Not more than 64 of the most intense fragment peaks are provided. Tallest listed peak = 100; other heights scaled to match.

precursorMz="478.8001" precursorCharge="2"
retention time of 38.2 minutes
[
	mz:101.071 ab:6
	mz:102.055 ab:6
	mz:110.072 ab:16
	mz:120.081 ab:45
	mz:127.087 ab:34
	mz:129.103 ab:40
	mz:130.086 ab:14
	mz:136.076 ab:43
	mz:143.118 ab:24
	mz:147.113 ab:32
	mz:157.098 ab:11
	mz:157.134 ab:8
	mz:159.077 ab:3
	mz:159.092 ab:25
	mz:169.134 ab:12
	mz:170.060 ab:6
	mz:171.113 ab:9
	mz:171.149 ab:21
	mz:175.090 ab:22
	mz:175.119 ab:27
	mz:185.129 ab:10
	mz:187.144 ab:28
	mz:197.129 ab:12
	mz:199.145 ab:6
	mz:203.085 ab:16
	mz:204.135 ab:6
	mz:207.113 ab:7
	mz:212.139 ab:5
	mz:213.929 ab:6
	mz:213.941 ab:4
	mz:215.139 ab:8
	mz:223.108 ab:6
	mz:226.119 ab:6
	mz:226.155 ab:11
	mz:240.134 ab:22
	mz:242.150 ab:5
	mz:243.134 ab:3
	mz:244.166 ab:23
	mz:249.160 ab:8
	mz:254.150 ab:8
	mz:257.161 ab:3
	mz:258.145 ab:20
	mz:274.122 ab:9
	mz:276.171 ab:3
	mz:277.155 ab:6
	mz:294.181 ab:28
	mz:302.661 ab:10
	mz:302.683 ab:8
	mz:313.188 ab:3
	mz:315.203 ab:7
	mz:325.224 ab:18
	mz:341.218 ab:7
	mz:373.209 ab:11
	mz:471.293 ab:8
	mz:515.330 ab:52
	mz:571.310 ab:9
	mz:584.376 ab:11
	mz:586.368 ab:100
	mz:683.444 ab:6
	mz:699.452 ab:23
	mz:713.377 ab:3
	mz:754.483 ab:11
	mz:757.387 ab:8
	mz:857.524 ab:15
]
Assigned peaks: 175.119 y1; 515.330 y5; 586.368 y6; 699.452 y7; 857.524 y9; 157.098 b2; 258.145 b3; 257.161 y2-NH3; 240.134 b3-H2O; 129.103 a2; 242.150 internal IAG; 313.188 internal IAGA; 341.218 internal GAIV
Proposed sequence: VGTIAGAIVR, confident
Modified residues: none
Calculated monoisotopic mass: 955.5815 Da
Precursor mass error: +4.4 ppm
Explained intensity: 33%
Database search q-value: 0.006
Measured neutral mass: 955.586 Da

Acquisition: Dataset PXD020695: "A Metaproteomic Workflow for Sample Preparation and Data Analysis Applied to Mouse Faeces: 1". The sample: organism: mouse gut metagenome; material: faeces. Proteolysis was carried out with trypsin. These are HCD spectra acquired on Q Exactive HF.